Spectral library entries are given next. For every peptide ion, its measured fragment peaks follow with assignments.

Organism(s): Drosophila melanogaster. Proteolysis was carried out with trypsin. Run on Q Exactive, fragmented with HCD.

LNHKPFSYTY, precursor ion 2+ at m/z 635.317
91.055   76, 92.228   44, 93.045   48, 110.071   999 "imm. H", 115.087   71, 119.050   64, 120.081   100 "imm. F", 129.102   119, 136.076   963 "imm. Y", 165.055   239,
175.119   62, 182.081   548 "y1", 183.113   137, 192.101   59, 200.139   49 "a2", 211.108   125 "b2-NH3", 217.134   110 "internal PF-CO", 223.107   195 "internal SY-CO", 228.134   120 "b2", 235.082   50,
237.123   190, 245.128   101 "internal PF", 248.150   41, 251.102   78 "internal SY", 252.109   129 "internal NH", 265.118   252 "y2-H2O", 266.161   278 "internal HK", 267.110   46, 280.103   50, 283.129   582 "y2",
332.160   121 "internal PFS", 347.181   130 "b3-H2O", 348.163   103 "b3-NH3", 352.151   46 "internal SYT", 365.192   315 "b3", 380.201   59 "internal NHK", 382.221   60, 404.225   75, 422.210   44, 428.180   43 "y3-H2O",
458.251   65, 463.244   67, 467.229   54, 471.749   70, 476.260   127 "b4-NH3", 477.206   52, 480.259   130, 493.289   154 "b4", 494.759   48, 495.225   92 "internal PFSY",
513.257   47, 521.758   68 "y8++", 530.779   41, 535.773   49 "b9-H2O++", 567.289   62, 623.320   65, 698.333   69, 760.372   65, 777.339   76 "y6", 824.433   39 "b7",
827.368   43, 905.441   69 "y7", 970.473   41 "b8-NH3", 987.502   59 "b8"
Confidence: 99%

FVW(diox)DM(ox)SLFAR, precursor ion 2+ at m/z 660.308
102.055   41, 103.055   44, 110.072   141, 120.081   999 "imm. F", 126.091   37, 129.066   50, 129.103   42, 130.065   22, 130.086   25, 136.076   161,
143.082   35, 146.060   23, 147.113   31, 159.092   33 "imm. W", 166.086   39, 170.117   16, 174.055   95, 175.119   104 "y1", 183.149   17, 197.129   88,
201.124   24 "internal SL", 202.050   35, 215.139   94, 217.133   18, 219.149   465 "a2", 225.123   18, 226.082   21, 228.134   25, 233.165   24, 244.092   33,
245.128   16, 246.156   65 "y2", 247.143   86 "b2", 265.118   19, 273.135   21, 276.135   21, 277.117   25, 285.129   19, 285.157   16, 294.181   22,
326.172   19, 334.102   17 "internal W(diox)D", 339.167   21, 376.196   19 "y3-NH3", 393.224   101 "y3", 465.211   16 "b3", 506.309   42 "y4", 593.340   91 "y5", 676.379   99 "y6-CH4SO", 694.369   23,
740.374   50 "y6", 751.377   50, 791.404   128 "y7-CH4SO", 793.436   23, 799.368   16, 815.372   49, 850.434   15, 855.402   78 "y7", 981.466   16, 992.450   65,
1009.473   236 "y8-CH4SO", 1056.443   27 "b8-H2O", 1073.473   99 "y8", 1108.540   25 "y9-CH4SO"
Confidence: 90%